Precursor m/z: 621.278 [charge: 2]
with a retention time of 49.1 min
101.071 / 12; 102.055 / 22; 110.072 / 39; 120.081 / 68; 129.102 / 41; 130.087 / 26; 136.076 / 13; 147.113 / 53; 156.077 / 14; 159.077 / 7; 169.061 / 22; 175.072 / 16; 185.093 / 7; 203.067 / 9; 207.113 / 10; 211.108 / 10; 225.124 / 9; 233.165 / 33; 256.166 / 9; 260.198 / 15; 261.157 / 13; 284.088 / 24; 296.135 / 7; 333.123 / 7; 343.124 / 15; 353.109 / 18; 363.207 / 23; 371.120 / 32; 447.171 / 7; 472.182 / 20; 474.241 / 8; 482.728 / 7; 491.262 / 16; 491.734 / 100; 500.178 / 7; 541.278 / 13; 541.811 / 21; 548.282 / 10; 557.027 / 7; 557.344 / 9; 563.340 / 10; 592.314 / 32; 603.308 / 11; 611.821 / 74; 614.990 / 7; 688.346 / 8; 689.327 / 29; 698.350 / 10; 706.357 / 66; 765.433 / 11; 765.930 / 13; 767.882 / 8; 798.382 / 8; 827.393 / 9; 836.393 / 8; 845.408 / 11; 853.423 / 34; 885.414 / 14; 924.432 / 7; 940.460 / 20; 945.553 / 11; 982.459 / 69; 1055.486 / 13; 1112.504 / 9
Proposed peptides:
1. EGDSFNTQCLK, 0.99
Mods: none; Calculated mass: 1240.5394 Da; Explained intensity: 48%; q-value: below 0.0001; Source protein: Trafficking protein particle complex subunit 12 (Trappc12, Q8K2L8); Organism: Mus musculus; Precursor neutral mass: 1240.541 Da
Assigned peaks:
101.071: imm Q
102.055: a1
120.081: imm F
129.102: y1-H2O
130.087: y1-NH3
147.113: y1
159.077: a2
169.061: b2-H2O
175.072: internal-DS-CO
203.067: internal-DS
260.198: y2
284.088: b3-H2O
333.123: internal-TQC
363.207: y3
371.120: b4-H2O
474.241: y4-NH3
491.262: y4
592.314: y5
688.346: y6-H2O
689.327: y6-NH3
706.357: y6
836.393: y7-NH3
853.423: y7
940.460: y8
1055.486: y9
1112.504: y10

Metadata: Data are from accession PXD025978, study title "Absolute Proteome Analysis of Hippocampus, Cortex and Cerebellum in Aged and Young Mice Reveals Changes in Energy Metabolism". Species of origin: Mus musculus. Conditions of this sample: strain: C57BL/10J; extract: SDS lysate, MED FASP LysC and trypsin digest. Peptides were generated by digestion with trypsin. The mass spectrometer used was Q Exactive HF, with HCD as the fragmentation method.